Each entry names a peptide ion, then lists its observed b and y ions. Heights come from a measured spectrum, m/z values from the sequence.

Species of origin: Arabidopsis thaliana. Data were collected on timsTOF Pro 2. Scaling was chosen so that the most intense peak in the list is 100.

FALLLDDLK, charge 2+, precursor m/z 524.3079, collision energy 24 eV
332.197 = 72 [b3]
490.251 = 64 [y4]
603.335 = 58 [y5]
716.419 = 100 [y6]
829.503 = 24 [y7]
900.540 = 73 [y8]

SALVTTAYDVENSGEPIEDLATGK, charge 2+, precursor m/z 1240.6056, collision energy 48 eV
272.160 = 100 [b3]
376.219 = 80 [y4]
489.303 = 30 [y5]
573.324 = 25 [b6]
644.361 = 34 [b7]
733.373 = 42 [y7]
807.425 = 49 [b8]
922.452 = 49 [b9]
943.509 = 71 [y9]
1021.520 = 53 [b10]
1072.552 = 49 [y10]
1129.573 = 35 [y11]
1150.563 = 25 [b11]
1216.606 = 15 [y12]
1264.606 = 64 [b12]
1330.649 = 13 [y13]
1351.638 = 13 [b13]
1459.691 = 30 [y14]
1537.702 = 36 [b15]

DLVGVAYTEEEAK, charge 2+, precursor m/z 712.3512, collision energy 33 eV
218.150 = 70 [y2]
555.314 = 69 [b6]
706.325 = 100 [y6]
869.389 = 90 [y7]
940.426 = 99 [y8]
1039.494 = 60 [y9]
1096.516 = 71 [y10]
1195.584 = 88 [y11]

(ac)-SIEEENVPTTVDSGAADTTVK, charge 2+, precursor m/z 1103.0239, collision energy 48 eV
372.177 = 60 [b3]
501.219 = 77 [b4]
563.304 = 100 [y5]
630.262 = 82 [b5]
634.341 = 82 [y6]
744.305 = 27 [b6]
843.373 = 49 [b7]
849.431 = 32 [y9]
964.458 = 67 [y10]
1063.527 = 53 [y11]
1164.574 = 74 [y12]
1265.622 = 34 [y13]
1362.675 = 44 [y14]
1461.743 = 20 [y15]

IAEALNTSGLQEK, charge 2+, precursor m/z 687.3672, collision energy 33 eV
314.171 = 41 [b3]
385.208 = 63 [b4]
404.214 = 52 [y3]
498.292 = 45 [b5]
574.320 = 67 [y5]
612.335 = 35 [b6]
661.352 = 28 [y6]
713.383 = 64 [b7]
762.399 = 100 [y7]
876.442 = 58 [y8]
989.526 = 90 [y9]
1060.563 = 44 [y10]
1189.606 = 40 [y11]
1260.643 = 50 [y12]